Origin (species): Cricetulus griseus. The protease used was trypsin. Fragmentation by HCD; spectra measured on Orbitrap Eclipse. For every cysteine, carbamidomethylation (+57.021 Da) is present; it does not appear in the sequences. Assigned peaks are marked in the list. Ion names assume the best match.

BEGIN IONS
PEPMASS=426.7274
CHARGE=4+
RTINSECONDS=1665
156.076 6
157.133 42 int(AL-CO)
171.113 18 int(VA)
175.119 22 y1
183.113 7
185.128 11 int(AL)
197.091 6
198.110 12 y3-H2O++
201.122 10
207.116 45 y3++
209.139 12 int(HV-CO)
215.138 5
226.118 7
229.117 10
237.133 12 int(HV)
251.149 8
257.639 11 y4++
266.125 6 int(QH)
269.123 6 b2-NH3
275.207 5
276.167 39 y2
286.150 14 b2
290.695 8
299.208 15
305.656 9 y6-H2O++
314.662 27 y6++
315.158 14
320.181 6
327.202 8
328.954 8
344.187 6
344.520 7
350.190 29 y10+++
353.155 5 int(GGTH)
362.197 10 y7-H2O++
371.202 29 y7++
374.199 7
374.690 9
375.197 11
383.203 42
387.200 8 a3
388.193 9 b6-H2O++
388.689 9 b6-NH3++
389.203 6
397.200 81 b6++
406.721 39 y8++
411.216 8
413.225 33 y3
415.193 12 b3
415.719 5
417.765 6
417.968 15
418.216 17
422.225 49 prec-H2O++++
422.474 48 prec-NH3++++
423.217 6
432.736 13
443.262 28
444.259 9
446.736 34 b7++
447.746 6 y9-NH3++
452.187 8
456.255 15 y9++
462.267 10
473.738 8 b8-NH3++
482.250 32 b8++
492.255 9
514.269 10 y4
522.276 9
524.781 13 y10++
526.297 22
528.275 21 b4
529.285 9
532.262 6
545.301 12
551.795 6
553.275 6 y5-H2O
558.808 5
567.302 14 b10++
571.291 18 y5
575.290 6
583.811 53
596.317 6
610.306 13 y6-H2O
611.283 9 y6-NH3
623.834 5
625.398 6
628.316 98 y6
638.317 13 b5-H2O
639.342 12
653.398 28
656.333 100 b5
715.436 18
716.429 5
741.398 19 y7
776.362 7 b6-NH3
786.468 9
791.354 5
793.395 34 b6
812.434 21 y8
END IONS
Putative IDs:
* ERELQHVALGGTHTR | 0.99
PTMs: none
Elemental formula: C71H118N26O23
Cleavages seen: 13 of 14
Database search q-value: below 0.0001
Order not shown by the fragments: E1-R2